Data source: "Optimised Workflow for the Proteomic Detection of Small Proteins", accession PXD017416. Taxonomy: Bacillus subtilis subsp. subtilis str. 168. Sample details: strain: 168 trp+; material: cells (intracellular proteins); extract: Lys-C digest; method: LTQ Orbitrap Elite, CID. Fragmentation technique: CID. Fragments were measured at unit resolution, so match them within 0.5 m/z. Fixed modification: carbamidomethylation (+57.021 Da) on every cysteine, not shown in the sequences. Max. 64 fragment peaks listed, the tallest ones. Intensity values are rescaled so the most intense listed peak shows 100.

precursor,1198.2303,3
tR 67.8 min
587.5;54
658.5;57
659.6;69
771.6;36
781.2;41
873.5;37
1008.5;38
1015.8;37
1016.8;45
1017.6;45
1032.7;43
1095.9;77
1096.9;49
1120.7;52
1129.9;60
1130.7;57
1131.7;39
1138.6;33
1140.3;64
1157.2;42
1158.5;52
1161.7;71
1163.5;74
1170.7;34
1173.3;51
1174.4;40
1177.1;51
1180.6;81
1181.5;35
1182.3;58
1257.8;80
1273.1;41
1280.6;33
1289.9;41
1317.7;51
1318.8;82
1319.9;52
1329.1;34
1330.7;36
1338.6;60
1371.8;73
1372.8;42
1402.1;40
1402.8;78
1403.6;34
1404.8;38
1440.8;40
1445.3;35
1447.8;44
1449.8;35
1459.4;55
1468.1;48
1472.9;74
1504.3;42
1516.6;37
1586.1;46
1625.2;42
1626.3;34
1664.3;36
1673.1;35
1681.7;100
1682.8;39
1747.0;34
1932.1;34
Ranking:
1) M(+15.99)SDLLQDVN(+0.98)QQLDQTANTLESTDQ(+0.98)DIANQIRG, speculative, 20%
2) M(+15.99)SDLLQ(+0.98)DVNQQLDQTANTLESTDQ(+0.98)DIANQIRG, speculative, 15%
3) M(+15.99)SDLLQDVNQ(+0.98)QLDQTANTLESTDQDIANQIRG selected as M+1, speculative, 10%
4) M(+15.99)SDLLQDVNQQLDQTANTLESTDQDIAN(+0.98)QIRG selected as M+1, speculative, 5%
What each peak is, taking the likeliest candidate:
587.5,y5
658.5,y6 +A
771.6,y7 +I
1130.7,y10 +DQ(+0.98)D
1318.8,y12 +ST
1447.8,y13 +E
1445.3,y26^2
1161.7,b10
1402.8,b12 +QL
1932.1,b17
1289.9,b23^2
1625.2,b29^2
1681.7,b30^2 +I
1459.4,b26-H2O^2
1131.7,y10 iso1
1319.9,y12 iso1
1403.6,b12 iso1